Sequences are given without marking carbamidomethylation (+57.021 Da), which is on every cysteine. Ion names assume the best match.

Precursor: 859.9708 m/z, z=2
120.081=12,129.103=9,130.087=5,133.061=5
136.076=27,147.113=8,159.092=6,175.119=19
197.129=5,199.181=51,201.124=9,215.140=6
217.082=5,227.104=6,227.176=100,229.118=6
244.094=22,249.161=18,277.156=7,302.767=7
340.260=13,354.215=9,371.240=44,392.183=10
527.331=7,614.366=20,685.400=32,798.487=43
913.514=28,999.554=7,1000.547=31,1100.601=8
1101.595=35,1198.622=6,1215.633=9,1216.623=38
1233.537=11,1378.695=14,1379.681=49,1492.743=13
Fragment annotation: 175.119 = y(1) +R, 371.240 = y(3) +PV, 527.331 = y(5) +GV, 614.366 = y(6) +S, 685.400 = y(7) +A, 798.487 = y(8) +L, 913.514 = y(9) +N(+0.98), 1000.547 = y(10) +S, 1101.595 = y(11) +T, 1216.623 = y(12) +D, 1379.681 = y(13) +Y, 227.176 = b(2) +LL, 340.260 = b(3) +I, 354.215 = y(3)-NH3, 1198.622 = y(12)-H2O, 199.181 = a(2), 197.129 = internal-VP, 201.124 = internal-N(+0.98)L-CO, 217.082 = internal-DT, 229.118 = internal-N(+0.98)L, 249.161 = internal-IY-CO, 277.156 = internal-IY, 392.183 = internal-IYD, 136.076 = imm(Y)
Sequence: LLIYDTSN(+0.98)LASGVPVR
Posterior probability: 99%
Could also be: -
Calculated mass: 1717.9251 Da
Observed mass: 1717.927 Da
Order not fixed by the main ion series: G12-V13, P14-V15

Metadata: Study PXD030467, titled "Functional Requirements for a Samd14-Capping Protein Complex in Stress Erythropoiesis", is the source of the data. Mouse G1E-ΔEnh erythroid cells lacking Samd14 were engineered to express HA-tagged Samd14 or empty vector. Anti-HA pulldowns were analysed by mass spectrometry to find Samd14-interacting proteins, such as the actin capping protein complex. The sample: organism: Mus musculus; material: G1E-ΔEnh cells, anti-HA pulldown. Acquisition was done on Q Exactive.